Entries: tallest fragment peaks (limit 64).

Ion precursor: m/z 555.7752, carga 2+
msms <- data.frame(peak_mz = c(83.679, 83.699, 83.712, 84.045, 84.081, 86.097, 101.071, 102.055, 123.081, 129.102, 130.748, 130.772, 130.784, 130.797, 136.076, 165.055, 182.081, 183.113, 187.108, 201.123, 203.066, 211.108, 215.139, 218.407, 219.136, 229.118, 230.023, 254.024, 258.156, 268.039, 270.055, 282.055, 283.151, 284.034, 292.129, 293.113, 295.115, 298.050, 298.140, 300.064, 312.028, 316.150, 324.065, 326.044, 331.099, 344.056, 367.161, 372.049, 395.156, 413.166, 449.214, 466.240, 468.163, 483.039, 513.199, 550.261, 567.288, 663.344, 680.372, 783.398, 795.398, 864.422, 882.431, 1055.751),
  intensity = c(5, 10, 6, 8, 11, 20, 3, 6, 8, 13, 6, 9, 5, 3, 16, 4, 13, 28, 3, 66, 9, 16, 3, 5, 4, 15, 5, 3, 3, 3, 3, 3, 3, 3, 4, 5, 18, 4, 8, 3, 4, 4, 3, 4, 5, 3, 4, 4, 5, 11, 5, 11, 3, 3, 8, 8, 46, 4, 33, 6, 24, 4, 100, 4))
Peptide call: EVSDLTRQY, confident
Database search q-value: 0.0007
From protein: Periplakin (PPL, O60437)
Protein positions: 1129-1137
Neutral mass: 1109.536 Da
Residues the ladder does not order: E1-V2, R7-Q8
Peak assignments:
84.045,E-H2O immonium
86.097,L/I immonium
101.071,Q immonium
102.055,a1
136.076,Y immonium
182.081,y1
187.108,int VS
201.123,a2
203.066,int SD
211.108,b2-H2O
215.139,int LT
229.118,b2
258.156,int TR
292.129,y2-H2O
293.113,y2-NH3
298.140,b3-H2O
316.150,b3
413.166,b4-H2O
449.214,y3-NH3
466.240,y3
550.261,y4-NH3
567.288,y4
663.344,y5-NH3
680.372,y5
783.398,b7-H2O
795.398,y6
864.422,y7-H2O
882.431,y7

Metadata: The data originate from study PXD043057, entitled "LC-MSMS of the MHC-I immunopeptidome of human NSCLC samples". Taxon: Homo sapiens. The sample: material: lung tumor tissue; clinical group: non-small cell lung carcinoma; extract: MHC class I immunoprecipitation (W6/32), eluted peptides. There was no protease digestion in this experiment. Instrument of acquisition: orbitrap.